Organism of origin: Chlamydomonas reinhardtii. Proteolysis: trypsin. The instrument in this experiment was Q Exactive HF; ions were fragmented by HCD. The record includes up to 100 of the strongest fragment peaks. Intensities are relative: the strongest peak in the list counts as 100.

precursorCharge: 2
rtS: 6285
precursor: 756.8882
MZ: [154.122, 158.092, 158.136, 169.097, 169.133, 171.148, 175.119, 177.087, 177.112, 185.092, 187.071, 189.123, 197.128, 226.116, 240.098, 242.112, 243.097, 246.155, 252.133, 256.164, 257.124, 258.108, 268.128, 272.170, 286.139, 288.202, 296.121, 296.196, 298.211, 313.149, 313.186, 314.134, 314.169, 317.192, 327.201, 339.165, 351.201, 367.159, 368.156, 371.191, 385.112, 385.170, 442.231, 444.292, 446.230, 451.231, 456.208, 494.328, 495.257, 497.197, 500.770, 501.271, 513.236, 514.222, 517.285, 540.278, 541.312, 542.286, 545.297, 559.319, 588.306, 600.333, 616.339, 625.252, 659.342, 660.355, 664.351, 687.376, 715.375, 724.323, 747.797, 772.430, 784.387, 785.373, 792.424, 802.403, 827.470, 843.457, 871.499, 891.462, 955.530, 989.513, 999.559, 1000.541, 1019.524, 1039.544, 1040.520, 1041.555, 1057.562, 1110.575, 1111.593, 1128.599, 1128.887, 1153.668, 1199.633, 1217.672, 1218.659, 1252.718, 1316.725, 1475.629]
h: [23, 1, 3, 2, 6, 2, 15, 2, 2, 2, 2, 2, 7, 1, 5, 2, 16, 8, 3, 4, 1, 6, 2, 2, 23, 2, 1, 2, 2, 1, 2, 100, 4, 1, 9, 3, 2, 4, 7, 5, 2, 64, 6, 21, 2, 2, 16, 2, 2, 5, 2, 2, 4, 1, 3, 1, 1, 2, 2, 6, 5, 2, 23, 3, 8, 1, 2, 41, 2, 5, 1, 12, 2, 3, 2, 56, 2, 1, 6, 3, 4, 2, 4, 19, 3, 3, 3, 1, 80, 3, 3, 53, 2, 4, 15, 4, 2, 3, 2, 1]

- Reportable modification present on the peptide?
  No, there is none to report.

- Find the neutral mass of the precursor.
  The expression (m/z − 1.00728) × 2 evaluates to 1511.762 Da.

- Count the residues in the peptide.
  Number of residues: 14.

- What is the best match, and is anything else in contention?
  QQQEQVLAAAEAAR
Match probability: 0.99

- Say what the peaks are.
  158.092 y1-NH3, 175.119 y1, 240.098 b2-NH3, 246.155 y2, 257.124 b2, 317.192 y3, 368.156 b3-NH3, 446.230 y4, 497.197 b4-NH3, 514.222 b4, 588.306 y6, 625.252 b5-NH3, 659.342 y7, 724.323 b6-NH3, 772.430 y8, 871.499 y9, 999.559 y10, 1110.575 y11-H2O, 1128.599 y11

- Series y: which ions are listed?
  y1, y2, y3, y4, y6, y7, y8, y9, y10 and y11.

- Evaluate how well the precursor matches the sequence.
  From the calculated m/z, 756.8919, an error of -4.9 ppm follows.

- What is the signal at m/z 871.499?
  Ion y9 is the peak at m/z 871.499: the last 9 residues (VLAAAEAAR), charge 1+.